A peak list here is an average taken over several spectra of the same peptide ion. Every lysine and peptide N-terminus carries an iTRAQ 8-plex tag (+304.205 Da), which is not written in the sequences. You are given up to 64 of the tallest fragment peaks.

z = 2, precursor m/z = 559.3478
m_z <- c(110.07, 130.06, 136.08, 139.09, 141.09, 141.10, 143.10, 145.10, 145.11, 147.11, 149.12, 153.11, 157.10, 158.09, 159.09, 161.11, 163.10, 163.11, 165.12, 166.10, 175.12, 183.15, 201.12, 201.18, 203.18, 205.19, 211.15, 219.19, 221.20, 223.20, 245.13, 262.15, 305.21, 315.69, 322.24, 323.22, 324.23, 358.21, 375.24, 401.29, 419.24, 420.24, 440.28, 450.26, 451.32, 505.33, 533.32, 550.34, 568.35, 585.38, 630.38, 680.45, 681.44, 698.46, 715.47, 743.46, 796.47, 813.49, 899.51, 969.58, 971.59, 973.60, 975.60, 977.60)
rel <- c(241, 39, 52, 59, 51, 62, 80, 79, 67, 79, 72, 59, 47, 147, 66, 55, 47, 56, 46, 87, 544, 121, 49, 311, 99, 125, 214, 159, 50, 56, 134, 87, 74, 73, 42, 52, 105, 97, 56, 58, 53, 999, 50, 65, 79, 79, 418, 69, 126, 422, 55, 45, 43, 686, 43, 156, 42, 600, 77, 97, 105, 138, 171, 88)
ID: DIPLLSR, 99%
PTMs: only the fixed ones
Chemical formula: C43[13C]7H88N13[15N]O14
Monoisotopic mass: 1116.6810 Da
Explained intensity: 54%
From protein: Adenylosuccinate lyase (purB, P0AB89)
Residues: 163-169
Taxon: Escherichia coli
Residues whose order the peaks leave open: none
Labelled peaks: 175.12: y1+, 262.15: y2+, 375.24: y3+, 585.38: y5+, 698.46: y6+, 420.24: b1+, 533.32: b2+, 630.38: b3+, 743.46: b4+, 158.09: y1-NH3+, 245.13: y2-NH3+, 358.21: y3-NH3+, 568.35: y5-NH3+, 680.45: y6-H2O+, 505.33: a2+, 715.47: a4+, 550.34: prec-H2O++, 183.15: internal IP-CO, 201.12: internal LS, 211.15: internal IP, 324.23: internal IPL, 305.21: cleaved tag

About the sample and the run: Source organism: Escherichia coli. The experiment used HCD for fragmentation.